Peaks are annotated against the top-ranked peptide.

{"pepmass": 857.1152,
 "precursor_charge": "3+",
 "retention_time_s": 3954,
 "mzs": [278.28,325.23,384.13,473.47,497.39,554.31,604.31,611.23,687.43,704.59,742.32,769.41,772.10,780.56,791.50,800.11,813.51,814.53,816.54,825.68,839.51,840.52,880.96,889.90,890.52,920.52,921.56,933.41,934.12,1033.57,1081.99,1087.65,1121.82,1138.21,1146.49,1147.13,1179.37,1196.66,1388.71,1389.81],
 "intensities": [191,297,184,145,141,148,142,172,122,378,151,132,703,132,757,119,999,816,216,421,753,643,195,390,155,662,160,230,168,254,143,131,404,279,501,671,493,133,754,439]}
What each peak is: y2 at 278.28 | y6 at 704.59 | y7 at 791.50 | y8 at 920.52 | y9 at 1033.57 | y10 at 1196.66 | y21^2+ at 1121.82 | y22^2+ at 1179.37 | b8 at 816.54 | b16^2+ at 825.68 | b17^2+ at 889.90 | b18^2+ at 933.41 | b21^2+ at 1081.99 | b22^2+ at 1146.49 | b17-H2O^2+ at 880.96 | b14^2+ or y6-NH3 at 687.43 | y8 iso1 at 921.56
Proposed sequence: VIDPVTGK(+6)PC(cam)AGTAYLESPLSEPR(+6)
Match confidence: 90%
Close rivals: none found
Formula: C100[13C]12H181N29O37S; Theoretical neutral mass: 2568.3296 Da; Backbone bonds with an ion: 10 of 23; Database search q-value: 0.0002; Protein's organism: Mus musculus

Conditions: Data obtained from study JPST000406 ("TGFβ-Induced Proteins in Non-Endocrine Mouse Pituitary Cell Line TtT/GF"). The sample originates from Mus musculus. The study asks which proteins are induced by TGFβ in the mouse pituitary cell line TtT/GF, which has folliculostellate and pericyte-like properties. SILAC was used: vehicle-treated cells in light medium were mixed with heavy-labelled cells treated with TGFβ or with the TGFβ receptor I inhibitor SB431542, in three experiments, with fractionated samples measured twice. Sample details: strain: TtT/GF; material: cultured cells; silac mix: vehicle (light) and TGFβ (heavy); fraction: fraction 5. Digestion protease: trypsin. Instrument = LTQ Orbitrap. Fragment m/z values are accurate only to about 0.5.